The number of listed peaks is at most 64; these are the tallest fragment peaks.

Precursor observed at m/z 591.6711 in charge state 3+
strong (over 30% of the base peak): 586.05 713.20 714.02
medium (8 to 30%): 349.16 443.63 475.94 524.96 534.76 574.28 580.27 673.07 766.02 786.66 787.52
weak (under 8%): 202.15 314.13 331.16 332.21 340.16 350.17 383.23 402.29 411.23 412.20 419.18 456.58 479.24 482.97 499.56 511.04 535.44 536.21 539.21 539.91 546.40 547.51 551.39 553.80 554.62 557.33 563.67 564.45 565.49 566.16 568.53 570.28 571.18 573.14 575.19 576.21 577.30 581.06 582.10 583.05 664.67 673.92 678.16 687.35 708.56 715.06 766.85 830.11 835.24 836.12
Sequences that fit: {"NSFPHLLYRLLFPR": "99%"}
PTMs: none; Error: +1.6 ppm; Share of listed intensity explained: 44%; Bonds covered: 5 of 13; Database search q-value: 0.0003; Neutral mass: 1771.991 Da
Assignments:
- 482.97: y7(2+)
- 443.63: y10(3+)
- 713.20: y11(2+)
- 475.94: y11(3+)
- 786.66: y12(2+)
- 524.96: y12(3+)
- 830.11: y13(2+)
- 349.16: b3
- 331.16: b3-H2O
- 586.05: prec-H2O(3+)
- 350.17: b3 iso1

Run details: Recorded for this sample: run type: standard; material: synthetic tryptic peptide pool. Instrument and fragmentation method: Orbitrap Fusion ETD, CID. The fragment scans are low resolution (about ±0.5 m/z). The peptides are synthetic standards.